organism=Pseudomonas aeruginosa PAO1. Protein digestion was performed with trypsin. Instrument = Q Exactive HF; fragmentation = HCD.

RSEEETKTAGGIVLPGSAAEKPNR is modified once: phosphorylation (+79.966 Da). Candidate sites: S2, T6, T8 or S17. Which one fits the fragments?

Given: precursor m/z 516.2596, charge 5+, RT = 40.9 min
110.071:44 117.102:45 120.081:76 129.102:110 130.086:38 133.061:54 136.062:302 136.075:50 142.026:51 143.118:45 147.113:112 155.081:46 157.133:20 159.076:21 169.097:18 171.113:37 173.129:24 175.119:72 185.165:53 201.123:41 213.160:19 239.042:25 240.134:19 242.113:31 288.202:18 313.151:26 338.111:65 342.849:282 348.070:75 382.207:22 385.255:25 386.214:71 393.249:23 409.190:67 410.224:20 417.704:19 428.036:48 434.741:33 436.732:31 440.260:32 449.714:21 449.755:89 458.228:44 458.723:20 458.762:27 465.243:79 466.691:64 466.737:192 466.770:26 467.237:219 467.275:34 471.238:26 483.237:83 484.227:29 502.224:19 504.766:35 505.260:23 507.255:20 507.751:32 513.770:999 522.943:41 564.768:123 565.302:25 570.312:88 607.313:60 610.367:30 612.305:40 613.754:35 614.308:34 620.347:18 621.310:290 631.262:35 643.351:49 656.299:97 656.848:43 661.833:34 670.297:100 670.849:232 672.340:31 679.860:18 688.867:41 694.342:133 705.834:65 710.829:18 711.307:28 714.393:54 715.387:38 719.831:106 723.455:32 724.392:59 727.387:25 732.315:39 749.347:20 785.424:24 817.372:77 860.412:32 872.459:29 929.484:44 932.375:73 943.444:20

T8, not T6, is consistent with b6+ at 732.315 and b7+ at 860.412. A fit to b5+ at 631.262, b6+ at 732.315 and b7+ at 860.412 is obtained with T8 and not with S2. The signal assigned to y10+++ at 342.849, y10++ at 513.770 and b13++ at 719.831 is compatible with T8 and not with S17. site: T8 | peptide: RSEEETKT(+79.97)AGGIVLPGSAAEKPNR.

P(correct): 0.98
Peak identities: {"int. GI-CO": 143.118, "int. PG": 155.081, "int. SA": 159.076, "int. GI": 171.113, "y1+": 175.119, "int. IV-CO": 185.165, "int. IV": 213.160, "int. PGS": 242.113, "int. PGSA": 313.151, "y10+++": 342.849, "y3+": 386.214, "y8++": 436.732, "y9++": 465.243, "b4+": 502.224, "y10-H2O++": 504.766, "y10-NH3++": 505.260, "b9-H3PO4++": 507.751, "y10++": 513.770, "b11-H3PO4++": 564.768, "y11++": 570.312, "b11++": 613.754, "b12-H3PO4++": 621.310, "b5+": 631.262, "y5+": 643.351, "b12++": 670.297, "b13-H3PO4++": 670.849, "b13-H2O++": 710.829, "y6+": 714.393, "b13++": 719.831, "b14-H3PO4++": 727.387, "b6+": 732.315, "y7+": 785.424, "b7+": 860.412, "y8+": 872.459, "y9+": 929.484, "b8-H3PO4+": 943.444}